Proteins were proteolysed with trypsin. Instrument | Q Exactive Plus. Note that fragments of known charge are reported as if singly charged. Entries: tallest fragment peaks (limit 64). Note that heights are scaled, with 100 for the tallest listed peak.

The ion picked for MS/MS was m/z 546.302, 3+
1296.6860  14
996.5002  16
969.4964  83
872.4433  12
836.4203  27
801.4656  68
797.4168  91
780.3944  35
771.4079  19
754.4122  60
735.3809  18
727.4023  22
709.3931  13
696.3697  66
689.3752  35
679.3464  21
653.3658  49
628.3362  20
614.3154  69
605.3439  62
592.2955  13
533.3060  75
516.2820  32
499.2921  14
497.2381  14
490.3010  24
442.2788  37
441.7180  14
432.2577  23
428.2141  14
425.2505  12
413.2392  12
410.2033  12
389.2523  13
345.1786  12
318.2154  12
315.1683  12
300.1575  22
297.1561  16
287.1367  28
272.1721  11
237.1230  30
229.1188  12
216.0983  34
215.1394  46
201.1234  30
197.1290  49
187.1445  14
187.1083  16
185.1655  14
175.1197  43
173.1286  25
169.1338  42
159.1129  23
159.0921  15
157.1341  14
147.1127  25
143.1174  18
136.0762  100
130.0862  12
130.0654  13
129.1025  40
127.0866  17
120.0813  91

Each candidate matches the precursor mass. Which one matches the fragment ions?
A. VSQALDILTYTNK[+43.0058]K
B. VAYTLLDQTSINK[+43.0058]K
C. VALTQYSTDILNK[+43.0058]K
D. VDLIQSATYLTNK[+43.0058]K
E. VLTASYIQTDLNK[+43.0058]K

A (VSQALDILTYTNK[+43.0058]K). Compare the matched b and y ions: 11 for A, 3 for B, 3 for C, 5 for D and 3 for E.

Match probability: 90%
Interpreted peaks:
y_1	147.1127
y_2	318.2154
y_3	432.2577
y_4	533.3060
y_5	696.3697
y_6	797.4168
b_2	187.1083
b_3	315.1683
b_5	499.2921
b_6	614.3154
b_7	727.4023
y_1-H2O	129.1025
y_1-NH3	130.0862
y_4-NH3	516.2820
y_5-NH3	679.3464
y_6-NH3	780.3944
b_3-H2O	297.1561
b_7-H2O	709.3931
a_2	159.1129
int. SQA	287.1367
int. ALD	300.1575
int. ALDI	413.2392
int. QALD	428.2141
immonium Y	136.0762